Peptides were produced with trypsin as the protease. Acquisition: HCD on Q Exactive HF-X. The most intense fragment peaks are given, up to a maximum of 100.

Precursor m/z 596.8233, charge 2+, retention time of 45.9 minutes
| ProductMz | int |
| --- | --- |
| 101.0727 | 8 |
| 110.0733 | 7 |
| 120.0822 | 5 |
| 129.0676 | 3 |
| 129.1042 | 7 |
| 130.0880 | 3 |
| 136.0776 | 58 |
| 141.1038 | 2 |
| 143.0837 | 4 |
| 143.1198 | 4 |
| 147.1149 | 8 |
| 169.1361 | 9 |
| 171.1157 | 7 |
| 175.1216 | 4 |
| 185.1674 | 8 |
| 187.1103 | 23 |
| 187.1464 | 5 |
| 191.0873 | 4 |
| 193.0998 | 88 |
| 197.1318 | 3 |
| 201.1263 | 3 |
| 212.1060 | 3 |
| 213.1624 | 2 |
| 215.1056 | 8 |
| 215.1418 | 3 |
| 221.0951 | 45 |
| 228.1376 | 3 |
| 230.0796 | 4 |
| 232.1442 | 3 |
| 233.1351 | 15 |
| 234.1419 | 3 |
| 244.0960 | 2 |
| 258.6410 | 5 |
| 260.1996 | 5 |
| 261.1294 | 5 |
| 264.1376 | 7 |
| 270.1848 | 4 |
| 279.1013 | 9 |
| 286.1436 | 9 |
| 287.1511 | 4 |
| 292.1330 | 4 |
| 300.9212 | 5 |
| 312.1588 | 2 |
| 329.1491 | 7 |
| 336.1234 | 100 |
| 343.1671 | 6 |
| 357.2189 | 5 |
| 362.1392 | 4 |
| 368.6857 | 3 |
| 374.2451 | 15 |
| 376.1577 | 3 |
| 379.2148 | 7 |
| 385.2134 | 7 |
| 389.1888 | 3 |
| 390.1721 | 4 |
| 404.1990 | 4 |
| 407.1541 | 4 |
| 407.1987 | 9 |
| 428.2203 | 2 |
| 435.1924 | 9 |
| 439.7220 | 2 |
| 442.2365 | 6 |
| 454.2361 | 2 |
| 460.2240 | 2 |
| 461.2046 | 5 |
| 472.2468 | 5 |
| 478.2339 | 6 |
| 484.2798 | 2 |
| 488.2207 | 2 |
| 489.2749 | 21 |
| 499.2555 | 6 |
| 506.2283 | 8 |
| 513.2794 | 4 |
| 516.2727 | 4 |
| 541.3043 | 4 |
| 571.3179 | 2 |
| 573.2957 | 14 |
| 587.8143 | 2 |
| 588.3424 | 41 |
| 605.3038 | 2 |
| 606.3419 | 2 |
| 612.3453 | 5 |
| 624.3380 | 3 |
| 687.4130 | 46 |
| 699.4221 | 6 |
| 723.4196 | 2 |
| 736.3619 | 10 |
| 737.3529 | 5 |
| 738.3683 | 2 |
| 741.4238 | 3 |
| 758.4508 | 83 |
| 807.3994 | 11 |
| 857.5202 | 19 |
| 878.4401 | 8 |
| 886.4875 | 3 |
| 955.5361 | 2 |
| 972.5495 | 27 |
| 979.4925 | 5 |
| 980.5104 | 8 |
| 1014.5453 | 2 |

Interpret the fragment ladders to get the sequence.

The 2+ precursor ion, m/z 596.8233, has neutral mass 1191.632 Da.

y series read C-terminus first; origin at water plus a proton (19.018):
y1 147.1149: +128.0971 = K
y2 260.1996: +113.0847 = L/I
y3 374.2451: +114.0455 = N
y4 489.2749: +115.0298 = D
y5 588.3424: +99.0675 = V
y6 687.4130: +99.0706 = V
y7 758.4508: +71.0378 = A
y8 857.5202: +99.0694 = V
y9 972.5495: +115.0293 = D
Remainder from the last y ion to MH+: 220.09 = a gap that may be G + Y (this step gives no order)

b series (read from the N-terminus; start 1.007, a proton):
b2 221.0951: +220.0878 = a gap that may be G + Y (this step gives no order)
b3 336.1234: +115.0283 = D
b4 435.1924: +99.0690 = V
b5 506.2283: +71.0359 = A
b6 605.3038: +99.0755 = V

The steps fix [220.0878 Da]DVAVVDNLK, where a mass stands for residues that they leave open. Any L could be I.

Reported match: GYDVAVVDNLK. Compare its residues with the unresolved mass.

- GY: calculated 220.085, observed 220.0878
Its calculated mass is 1191.614 Da, and the precursor gives 1191.632.

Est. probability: 99%
Matched peaks: y(1) (147.1149), y(2) (260.1996), y(3) (374.2451), y(4) (489.2749), y(5) (588.3424), y(6) (687.4130), y(7) (758.4508), y(8) (857.5202), y(9) (972.5495), b(2) (221.0951), b(3) (336.1234), b(4) (435.1924), b(5) (506.2283), b(6) (605.3038), y(1)-H2O (129.1042), y(1)-NH3 (130.0880), y(3)-NH3 (357.2189), y(4)-NH3 (472.2468), y(5)-NH3 (571.3179), y(7)-NH3 (741.4238), b(5)-H2O (488.2207), a(2) (193.0998), a(4) (407.1987), a(5) (478.2339), p-H2O(2+) (587.8143), VA-CO internal (143.1198), VA internal (171.1157), DV-CO internal (187.1103), DV internal (215.1056), NL internal (228.1376), DN internal (230.0796), VAV internal (270.1848), YD internal (279.1013), DVA internal (286.1436), VDN internal (329.1491), DNL internal (343.1671), DVAV internal (385.2134), VVDN internal (428.2203), VDNL internal (442.2365), immonium Y (136.0776)
Looks chimeric with: M(ox)LDLQRPIYQQTAAYGHFGR, charge 4, m/z 596.06; its peaks: y(1) (175.1216), y(2) (232.1442), b(2) (261.1294), b(3) (376.1577), y(3) (379.2148), y(4) (516.2727), y(5) (573.2957), y(6) (736.3619), y(7) (807.3994), y(8) (878.4401), y(9) (979.4925)